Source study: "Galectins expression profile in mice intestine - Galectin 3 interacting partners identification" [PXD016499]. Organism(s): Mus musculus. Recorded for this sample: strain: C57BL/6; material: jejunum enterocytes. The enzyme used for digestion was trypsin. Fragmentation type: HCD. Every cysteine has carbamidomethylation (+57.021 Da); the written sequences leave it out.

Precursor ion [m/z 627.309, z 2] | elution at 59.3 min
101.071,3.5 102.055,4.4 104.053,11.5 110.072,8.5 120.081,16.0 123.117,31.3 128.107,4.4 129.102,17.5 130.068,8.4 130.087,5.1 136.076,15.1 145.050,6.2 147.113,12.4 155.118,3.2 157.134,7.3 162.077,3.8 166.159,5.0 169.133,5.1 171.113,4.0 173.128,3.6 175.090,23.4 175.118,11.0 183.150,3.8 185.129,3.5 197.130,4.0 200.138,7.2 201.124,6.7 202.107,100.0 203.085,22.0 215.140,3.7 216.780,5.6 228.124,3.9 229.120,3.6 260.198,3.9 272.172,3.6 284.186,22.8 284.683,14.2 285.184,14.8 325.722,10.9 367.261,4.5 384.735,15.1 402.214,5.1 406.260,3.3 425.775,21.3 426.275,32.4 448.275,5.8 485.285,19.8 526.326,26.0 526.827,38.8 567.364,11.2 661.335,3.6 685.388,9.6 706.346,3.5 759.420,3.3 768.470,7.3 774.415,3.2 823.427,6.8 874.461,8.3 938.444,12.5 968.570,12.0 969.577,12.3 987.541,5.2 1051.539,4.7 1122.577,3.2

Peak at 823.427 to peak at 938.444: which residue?
The spacing of 115.017 matches aspartate (D), whose residue mass is 115.027.

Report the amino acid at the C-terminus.
K, that is, lysine.

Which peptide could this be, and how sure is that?
MALDDM[Oxidation]ISTLK
Confidence: 0.99

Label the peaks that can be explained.
147.113,y1
260.198,y2
448.275,y4
823.427,y7
938.444,y8
1051.539,y9
1122.577,y10
203.085,b2
129.102,y1-H2O
130.087,y1-NH3
874.461,y8-CH4SO
987.541,y9-CH4SO
175.090,a2
104.053,imm(M)

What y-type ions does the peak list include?
y1, y2, y4, y7, y8, y9 and y10.